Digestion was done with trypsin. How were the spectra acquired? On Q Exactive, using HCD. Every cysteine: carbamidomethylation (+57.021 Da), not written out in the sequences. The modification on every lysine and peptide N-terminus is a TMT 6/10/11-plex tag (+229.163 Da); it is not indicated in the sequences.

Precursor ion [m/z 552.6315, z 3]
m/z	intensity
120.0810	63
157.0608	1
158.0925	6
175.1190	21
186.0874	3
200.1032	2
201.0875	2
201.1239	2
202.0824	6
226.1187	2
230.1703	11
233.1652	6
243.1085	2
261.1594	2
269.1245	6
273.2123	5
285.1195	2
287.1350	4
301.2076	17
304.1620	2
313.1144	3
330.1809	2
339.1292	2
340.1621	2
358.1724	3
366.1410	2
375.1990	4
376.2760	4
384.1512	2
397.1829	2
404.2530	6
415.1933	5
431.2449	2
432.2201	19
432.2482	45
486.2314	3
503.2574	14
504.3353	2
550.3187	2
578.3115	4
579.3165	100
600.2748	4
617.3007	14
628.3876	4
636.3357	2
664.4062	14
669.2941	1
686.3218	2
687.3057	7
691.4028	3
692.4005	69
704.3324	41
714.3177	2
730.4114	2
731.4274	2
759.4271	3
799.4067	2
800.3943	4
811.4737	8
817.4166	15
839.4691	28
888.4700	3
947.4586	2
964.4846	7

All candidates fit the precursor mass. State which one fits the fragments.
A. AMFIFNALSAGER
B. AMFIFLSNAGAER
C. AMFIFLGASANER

B, i.e. AMFIFLSNAGAER.

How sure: very high, 99%
Matched peaks: immonium F = 120.0810 | y1-17 = 158.0925 | y1 = 175.1190 | int(NA) = 186.0874 | int(AGA) = 200.1032 | int(AE) = 201.0875 | int(LS) = 201.1239 | int(SN) = 202.0824 | whole tag = 230.1703 | int(FI-28) = 233.1652 | int(NAG) = 243.1085 | int(FI) = 261.1594 | a1 = 273.2123 | y2-17 = 287.1350 | b1 = 301.2076 | y2 = 304.1620 | y3-17 = 358.1724 | y3 = 375.1990 | a2 = 404.2530 | y4-17 = 415.1933 | y4 = 432.2201 | b2 = 432.2482 | y5-17 = 486.2314 | y5 = 503.2574 | b3 = 579.3165 | y6-17 = 600.2748 | y6 = 617.3007 | a4 = 664.4062 | y7-18 = 686.3218 | y7-17 = 687.3057 | b4 = 692.4005 | y7 = 704.3324 | y8-18 = 799.4067 | y8-17 = 800.3943 | a5 = 811.4737 | y8 = 817.4166 | b5 = 839.4691 | y9-17 = 947.4586 | y9 = 964.4846